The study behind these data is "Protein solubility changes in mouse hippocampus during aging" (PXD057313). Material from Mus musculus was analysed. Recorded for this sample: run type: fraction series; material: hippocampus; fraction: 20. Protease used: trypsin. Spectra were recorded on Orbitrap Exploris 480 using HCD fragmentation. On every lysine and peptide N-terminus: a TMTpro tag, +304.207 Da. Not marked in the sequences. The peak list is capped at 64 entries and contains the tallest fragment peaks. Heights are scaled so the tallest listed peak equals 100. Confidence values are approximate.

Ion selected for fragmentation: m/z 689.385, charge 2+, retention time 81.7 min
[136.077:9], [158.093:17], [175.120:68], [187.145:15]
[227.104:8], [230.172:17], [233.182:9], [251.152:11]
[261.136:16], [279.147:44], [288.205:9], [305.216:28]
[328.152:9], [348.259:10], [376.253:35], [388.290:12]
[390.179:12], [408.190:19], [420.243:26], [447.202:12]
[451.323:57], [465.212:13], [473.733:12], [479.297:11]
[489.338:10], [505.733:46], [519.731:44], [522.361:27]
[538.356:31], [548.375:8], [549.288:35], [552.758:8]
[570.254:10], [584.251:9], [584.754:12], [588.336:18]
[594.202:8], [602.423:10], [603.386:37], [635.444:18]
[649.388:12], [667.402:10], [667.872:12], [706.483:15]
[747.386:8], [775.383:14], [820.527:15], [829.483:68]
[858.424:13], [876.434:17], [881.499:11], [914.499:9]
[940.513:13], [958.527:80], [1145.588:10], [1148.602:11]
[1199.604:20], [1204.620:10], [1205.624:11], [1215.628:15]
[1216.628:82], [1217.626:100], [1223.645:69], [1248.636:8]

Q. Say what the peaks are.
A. 158.093 [y1-NH3]; 175.120 [y1]; 288.205 [y2]; 305.216 [intact tag]; 328.152 [int. PET]; 420.243 [b1]; 549.288 [b2]; 603.386 [y5]; 747.386 [a4]; 775.383 [b4]; 829.483 [y7]; 858.424 [b5-H2O]; 876.434 [b5]; 940.513 [y8-H2O]; 958.527 [y8]

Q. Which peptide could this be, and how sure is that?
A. DEPETLTLR
How sure: 0.99

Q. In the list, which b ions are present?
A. b1, b2, b4 and b5.